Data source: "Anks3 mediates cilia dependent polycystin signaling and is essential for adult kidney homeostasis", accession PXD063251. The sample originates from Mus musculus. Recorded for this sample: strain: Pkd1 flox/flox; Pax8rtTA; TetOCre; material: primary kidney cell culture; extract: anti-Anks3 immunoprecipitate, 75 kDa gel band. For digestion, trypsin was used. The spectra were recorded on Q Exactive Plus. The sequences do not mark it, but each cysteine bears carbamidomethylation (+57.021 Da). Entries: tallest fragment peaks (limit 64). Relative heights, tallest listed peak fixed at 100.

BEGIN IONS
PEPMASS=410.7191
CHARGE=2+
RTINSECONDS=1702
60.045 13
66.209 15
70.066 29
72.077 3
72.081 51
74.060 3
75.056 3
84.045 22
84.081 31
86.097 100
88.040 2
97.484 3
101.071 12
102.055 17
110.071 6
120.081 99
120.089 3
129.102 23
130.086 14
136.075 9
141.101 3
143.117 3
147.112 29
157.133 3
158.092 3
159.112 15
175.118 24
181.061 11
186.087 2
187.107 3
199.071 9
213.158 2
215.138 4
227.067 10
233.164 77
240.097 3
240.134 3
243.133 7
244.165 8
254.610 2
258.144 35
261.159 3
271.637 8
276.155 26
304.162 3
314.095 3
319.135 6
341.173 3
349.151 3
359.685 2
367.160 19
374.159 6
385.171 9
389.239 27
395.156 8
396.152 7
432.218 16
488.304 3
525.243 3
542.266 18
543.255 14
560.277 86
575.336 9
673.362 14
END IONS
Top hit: FLQGNKN
Assignment confidence: 60%
Other possibilities: -
Fragment ions:
ion	m/z
y4	432.218
y6	673.362
b2	261.159
b5	560.277
b5-H2O	542.266
b5-NH3	543.255
a2	233.164
internal QG-CO	158.092
internal QG	186.087
imm Q-NH3	84.045
imm K-NH3	84.081
imm L/I	86.097
imm Q	101.071
imm F	120.081